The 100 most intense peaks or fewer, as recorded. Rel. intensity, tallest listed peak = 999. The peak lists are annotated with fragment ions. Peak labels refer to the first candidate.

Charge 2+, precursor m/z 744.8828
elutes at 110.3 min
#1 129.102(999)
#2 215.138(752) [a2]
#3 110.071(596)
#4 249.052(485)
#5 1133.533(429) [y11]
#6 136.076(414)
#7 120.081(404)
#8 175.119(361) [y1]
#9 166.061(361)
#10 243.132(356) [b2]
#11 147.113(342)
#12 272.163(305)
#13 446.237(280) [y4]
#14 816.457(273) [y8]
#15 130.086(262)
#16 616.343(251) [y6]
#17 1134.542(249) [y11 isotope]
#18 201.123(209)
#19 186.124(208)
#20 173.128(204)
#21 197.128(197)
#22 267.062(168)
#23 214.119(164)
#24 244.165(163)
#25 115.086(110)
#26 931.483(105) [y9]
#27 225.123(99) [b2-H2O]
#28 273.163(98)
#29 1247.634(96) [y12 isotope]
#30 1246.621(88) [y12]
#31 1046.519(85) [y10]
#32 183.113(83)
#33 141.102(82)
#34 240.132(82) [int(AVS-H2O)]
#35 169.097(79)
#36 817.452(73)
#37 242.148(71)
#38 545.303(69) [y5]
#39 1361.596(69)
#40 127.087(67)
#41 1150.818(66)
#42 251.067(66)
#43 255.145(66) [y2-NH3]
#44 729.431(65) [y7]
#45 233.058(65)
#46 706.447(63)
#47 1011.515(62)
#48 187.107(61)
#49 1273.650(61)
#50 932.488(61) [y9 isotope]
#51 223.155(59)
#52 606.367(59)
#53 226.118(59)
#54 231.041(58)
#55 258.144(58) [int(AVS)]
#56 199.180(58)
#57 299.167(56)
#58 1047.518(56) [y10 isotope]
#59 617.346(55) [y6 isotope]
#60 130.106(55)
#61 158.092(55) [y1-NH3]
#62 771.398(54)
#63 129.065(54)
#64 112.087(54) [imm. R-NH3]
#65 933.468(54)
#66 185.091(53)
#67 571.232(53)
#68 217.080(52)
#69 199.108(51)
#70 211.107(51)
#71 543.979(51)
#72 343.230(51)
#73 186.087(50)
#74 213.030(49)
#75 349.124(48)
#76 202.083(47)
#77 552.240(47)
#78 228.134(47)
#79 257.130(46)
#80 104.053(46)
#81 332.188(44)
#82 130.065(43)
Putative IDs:
1. ELLSDDSLAVSSPR | confident
Species: Homo sapiens

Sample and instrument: The biological material was derived from Homo sapiens. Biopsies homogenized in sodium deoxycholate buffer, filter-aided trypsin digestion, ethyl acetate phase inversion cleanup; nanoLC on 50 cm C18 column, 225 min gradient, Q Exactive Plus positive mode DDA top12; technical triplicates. Experimental condition: material: colon mucosa biopsy; clinical group: rheumatoid arthritis, gastrointestinal healthy; method: label-free LC-MS/MS, Q Exactive Plus, positive DDA. The method of fragmentation was HCD.